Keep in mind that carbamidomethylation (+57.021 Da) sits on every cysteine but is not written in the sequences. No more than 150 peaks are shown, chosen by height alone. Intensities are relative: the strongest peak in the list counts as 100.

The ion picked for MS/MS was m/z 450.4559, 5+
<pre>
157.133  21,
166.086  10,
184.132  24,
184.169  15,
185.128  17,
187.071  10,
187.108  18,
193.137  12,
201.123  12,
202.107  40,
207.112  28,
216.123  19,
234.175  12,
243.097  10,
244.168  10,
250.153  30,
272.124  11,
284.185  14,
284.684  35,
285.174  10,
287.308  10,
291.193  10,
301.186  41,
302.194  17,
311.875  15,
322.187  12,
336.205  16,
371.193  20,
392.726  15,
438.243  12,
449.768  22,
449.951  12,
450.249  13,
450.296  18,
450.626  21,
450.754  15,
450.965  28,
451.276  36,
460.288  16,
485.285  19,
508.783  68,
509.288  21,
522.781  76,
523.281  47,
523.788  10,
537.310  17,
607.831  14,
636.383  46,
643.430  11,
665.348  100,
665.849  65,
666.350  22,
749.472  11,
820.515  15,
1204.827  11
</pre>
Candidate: VRGVDRTPYLGDVAIVVHPGK (99%)
Mods: none
Formula: C101H166N30O28
Calculated mass: 2247.2488 Da
Precursor mass error: -2.5 ppm
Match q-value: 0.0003
From protein: Dihydropyrimidinase-related protein 5 (Dpysl5, Q9EQF6)
Organism: Mus musculus
Residues the ladder does not order: V1-T7, P8-Y9, L10-G11, P19-K21
Explained peaks: 157.13 AI-CO internal; 185.13 AI internal; 187.11 y2-NH3; 272.12 GVD internal; 301.19 y3; 336.21 VVH internal; 392.73 b7²⁺; 438.24 y4; 460.29 y9²⁺; 522.78 b9²⁺; 523.28 b9²⁺ M+1; 537.31 y5; 607.83 b11²⁺; 636.38 y6; 665.35 b12²⁺; 665.85 b12²⁺ M+1; 666.35 b12²⁺ M+2; 749.47 y7; 820.52 y8

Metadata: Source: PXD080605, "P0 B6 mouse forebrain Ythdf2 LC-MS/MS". The biological material was derived from Mus musculus. Experimental condition: strain: C57BL/6; material: forebrain; time: postnatal day 0; genotype: wild type; treatment: Ythdf2 antibody pull-down; extract: co-immunoprecipitation, in-gel digest. Cleaved with trypsin. For these measurements the instrument was Q Exactive Plus and fragmentation was done by HCD.